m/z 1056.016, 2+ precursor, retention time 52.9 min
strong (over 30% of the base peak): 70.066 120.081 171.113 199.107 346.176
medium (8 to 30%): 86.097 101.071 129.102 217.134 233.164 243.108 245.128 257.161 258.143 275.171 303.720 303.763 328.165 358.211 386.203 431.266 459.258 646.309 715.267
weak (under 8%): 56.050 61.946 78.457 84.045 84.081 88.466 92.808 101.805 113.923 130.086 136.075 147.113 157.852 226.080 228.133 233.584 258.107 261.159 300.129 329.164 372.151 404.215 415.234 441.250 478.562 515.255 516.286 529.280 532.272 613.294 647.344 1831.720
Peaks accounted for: 70.066 imm. P | 84.045 imm. E-H2O | 84.081 imm. K-NH3 | 86.097 imm. L/I | 101.071 imm. Q | 120.081 imm. F | 129.102 y1-H2O | 130.086 y1-NH3 | 136.075 imm. Y | 147.113 y1 | 171.113 a2 | 199.107 b2 | 217.134 int PF-CO | 228.133 int QV | 233.164 int FI-CO | 243.108 int NQ | 245.128 int PF | 257.161 y2-H2O | 258.107 int QE | 258.143 y2-NH3 | 261.159 int FI | 275.171 y2 | 300.129 int GNQ | 328.165 b3-H2O | 346.176 b3 | 358.211 int PFI | 372.151 int NQE | 386.203 y3-H2O | 404.215 y3 | 415.234 int PFIG | 431.266 a4 | 441.250 b4-H2O | 459.258 b4 | 515.255 y4-NH3 | 516.286 b5 | 529.280 int PFIGN | 532.272 y4 | 613.294 b6-NH3 | 646.309 y5
Candidate: TPFIGNQVSYNMLNQEQK [99%]
Formula: C92H143N25O30S
Calculated monoisotopic mass: 2110.0153 Da
Explained intensity: 87%
Bonds covered: 9 of 17
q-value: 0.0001
Observed mass: 2110.017 Da
Order taken from the database: T1-P2, N6-L13

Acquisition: Taxon: Fructobacillus tropaeoli. Sample conditions: strain: CRL 2034; material: cell-free extract; medium: MRSf; time: 24 h growth; extract: size-exclusion chromatography selenium peak fraction, trypsin digest. Enzyme used for proteolysis: trypsin. Spectra were acquired by HCD fragmentation; the instrument was Q Exactive HF.